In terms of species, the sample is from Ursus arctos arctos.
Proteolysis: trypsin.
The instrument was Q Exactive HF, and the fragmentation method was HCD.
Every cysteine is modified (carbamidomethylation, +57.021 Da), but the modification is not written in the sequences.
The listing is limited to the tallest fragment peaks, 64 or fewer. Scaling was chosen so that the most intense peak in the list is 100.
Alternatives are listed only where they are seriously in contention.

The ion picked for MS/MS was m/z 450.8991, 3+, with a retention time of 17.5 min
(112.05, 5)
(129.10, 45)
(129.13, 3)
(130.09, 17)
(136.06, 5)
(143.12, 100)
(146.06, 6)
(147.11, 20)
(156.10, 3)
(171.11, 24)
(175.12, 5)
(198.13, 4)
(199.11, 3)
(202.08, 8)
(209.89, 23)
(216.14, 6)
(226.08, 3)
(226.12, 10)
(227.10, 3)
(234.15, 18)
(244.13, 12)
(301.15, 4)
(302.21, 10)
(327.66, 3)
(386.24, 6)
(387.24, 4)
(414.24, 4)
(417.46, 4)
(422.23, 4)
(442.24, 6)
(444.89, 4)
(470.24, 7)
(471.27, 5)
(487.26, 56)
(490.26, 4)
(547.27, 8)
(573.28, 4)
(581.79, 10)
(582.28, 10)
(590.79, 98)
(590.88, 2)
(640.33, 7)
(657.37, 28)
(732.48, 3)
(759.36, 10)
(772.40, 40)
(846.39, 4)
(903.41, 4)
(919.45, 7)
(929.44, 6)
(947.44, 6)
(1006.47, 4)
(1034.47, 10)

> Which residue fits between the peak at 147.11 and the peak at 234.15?
The gap equals 87.04 and corresponds to serine (S), which has a residue mass of 87.03.

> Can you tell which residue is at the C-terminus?
K, lysine.

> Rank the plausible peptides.
AVSNLRQCSTSK, very strong, 99%

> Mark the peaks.
m/z 129.10: y1-H2O
m/z 130.09: y1-NH3
m/z 143.12: a2
m/z 147.11: y1
m/z 171.11: b2
m/z 202.08: SN internal
m/z 216.14: y2-H2O
m/z 234.15: y2
m/z 301.15: VSN internal
m/z 422.23: y4
m/z 444.89: precursor-H2O^3+
m/z 471.27: SNLR internal
m/z 490.26: y8^2+
m/z 581.79: y10-H2O^2+
m/z 582.28: y10-NH3^2+
m/z 590.79: y10^2+
m/z 640.33: y11^2+